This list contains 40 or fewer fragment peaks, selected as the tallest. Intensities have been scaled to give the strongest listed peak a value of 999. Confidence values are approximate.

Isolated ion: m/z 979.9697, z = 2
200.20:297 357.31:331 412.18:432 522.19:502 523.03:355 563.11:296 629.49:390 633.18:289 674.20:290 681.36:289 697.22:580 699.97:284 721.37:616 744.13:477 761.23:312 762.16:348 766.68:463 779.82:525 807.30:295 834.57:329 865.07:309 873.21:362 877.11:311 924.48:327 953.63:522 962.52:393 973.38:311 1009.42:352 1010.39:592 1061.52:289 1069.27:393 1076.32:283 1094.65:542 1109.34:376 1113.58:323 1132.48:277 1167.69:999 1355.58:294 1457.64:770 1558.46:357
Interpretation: VNSTTTGMSATTSSTSVAQK, probability 90%
Modifications: none
Chemical formula: C77H135N23O34S
Precursor mass error: -0.7 ppm
Explained intensity: 17%
Measured neutral mass: 1957.925 Da
Order not shown by the fragments: V1-T4, G7-M8, S9-A10, S13-K20
Fragment ions:
200.20 297 unknown
357.31 331 unknown
412.18 432 unknown
522.19 502 unknown
523.03 355 unknown
563.11 296 unknown
629.49 390 unknown
633.18 289 y6 or a7
674.20 290 unknown
681.36 289 unknown
697.22 580 unknown
699.97 284 unknown
721.37 616 unknown
744.13 477 unknown
761.23 312 unknown
762.16 348 unknown
766.68 463 unknown
779.82 525 y16^2
807.30 295 y8
834.57 329 unknown
865.07 309 unknown
873.21 362 unknown
877.11 311 unknown
924.48 327 unknown
953.63 522 unknown
962.52 393 unknown
973.38 311 unknown
1009.42 352 y10
1010.39 592 unknown
1061.52 289 unknown
1069.27 393 unknown
1076.32 283 unknown
1094.65 542 unknown
1109.34 376 unknown
1113.58 323 unknown
1132.48 277 unknown
1167.69 999 y12
1355.58 294 y14
1457.64 770 unknown
1558.46 357 unknown

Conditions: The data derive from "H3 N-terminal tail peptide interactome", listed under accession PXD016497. Sample species: Xenopus laevis. Sample details: material: egg extract; extract: biotinylated H3.3 N-terminal tail peptide pull-down, streptavidin beads. Protease for the digest: trypsin. Setup: Orbitrap Fusion, HCD. Fragment m/z values are accurate only to about 0.5.